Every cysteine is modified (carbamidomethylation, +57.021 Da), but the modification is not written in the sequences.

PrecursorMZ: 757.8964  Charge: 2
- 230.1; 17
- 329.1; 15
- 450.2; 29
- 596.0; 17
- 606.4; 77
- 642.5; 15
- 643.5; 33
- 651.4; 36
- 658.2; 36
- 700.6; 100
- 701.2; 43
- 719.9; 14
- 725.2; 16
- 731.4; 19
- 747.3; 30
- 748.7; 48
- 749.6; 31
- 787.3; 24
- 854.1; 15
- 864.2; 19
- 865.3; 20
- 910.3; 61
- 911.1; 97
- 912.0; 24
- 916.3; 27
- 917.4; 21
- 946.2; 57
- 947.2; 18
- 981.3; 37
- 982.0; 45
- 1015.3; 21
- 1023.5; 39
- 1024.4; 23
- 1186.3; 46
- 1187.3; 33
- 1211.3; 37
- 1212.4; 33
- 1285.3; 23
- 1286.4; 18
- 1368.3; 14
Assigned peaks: y5 at 651.4; y7 at 865.3; y9 at 1023.5; y10 at 1186.3; y11++ at 643.5; b2 at 230.1; b3 at 329.1; b8 at 864.2; b7-H2O at 731.4; precursor-H2O++ at 748.7; y9 isotope at 1024.4; y10 isotope at 1187.3
Sequence: TQVYGTVDYNKVK
Chance of being right: 99%
Next best: none in contention
Calculated monoisotopic mass: 1513.7777 Da; Intensity explained: 26%; Backbone bonds with an ion: 5 of 12; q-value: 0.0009; Precursor neutral mass: 1513.778 Da; Order not fixed by the main ion series: T1-Q2, G5-T6, V7-D8, Y9-K13

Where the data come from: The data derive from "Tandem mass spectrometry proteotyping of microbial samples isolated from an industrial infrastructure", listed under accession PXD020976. Cleavage enzyme: trypsin. Acquisition was done on LTQ Orbitrap. Fragment tolerance: 0.5 m/z.